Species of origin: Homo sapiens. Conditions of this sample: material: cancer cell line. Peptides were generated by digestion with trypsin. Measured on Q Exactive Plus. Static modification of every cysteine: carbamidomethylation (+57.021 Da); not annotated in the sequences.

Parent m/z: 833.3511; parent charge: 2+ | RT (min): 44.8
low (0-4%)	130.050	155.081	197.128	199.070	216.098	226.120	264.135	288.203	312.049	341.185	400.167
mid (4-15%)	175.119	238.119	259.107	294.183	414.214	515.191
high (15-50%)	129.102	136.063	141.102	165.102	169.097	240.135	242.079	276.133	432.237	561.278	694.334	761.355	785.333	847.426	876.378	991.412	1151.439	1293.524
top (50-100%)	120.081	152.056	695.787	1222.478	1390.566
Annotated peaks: {"y1 +R": 175.12, "y3 +AW": 432.24, "y4 +E": 561.28, "y6 +AE": 761.36, "y7 +D": 876.38, "y8 +D": 991.41, "y9 +C": 1151.44, "y10 +A": 1222.48, "y11 +A": 1293.52, "y12 +P": 1390.57, "y12++": 695.79, "b2 +FQ": 276.13, "b2-NH3": 259.11, "internal PA-CO": 141.10, "internal PA": 169.10, "internal QP": 226.12, "internal PAA": 240.14, "internal PAAC": 400.17, "internal PAACD": 515.19, "imm F": 120.08}
First choice: FQPAACDDAEEAWR
Confidence: 99%
Mods: only the fixed ones
Formula: C71H100N20O25S
Monoisotopic mass: 1664.6889 Da
Precursor mass error: -0.8 ppm
Bonds covered: 10 of 13
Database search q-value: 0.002
Taxon: Homo sapiens
Neutral mass: 1664.688 Da
Residues whose order the peaks leave open: F1-Q2, A9-E10, A12-W13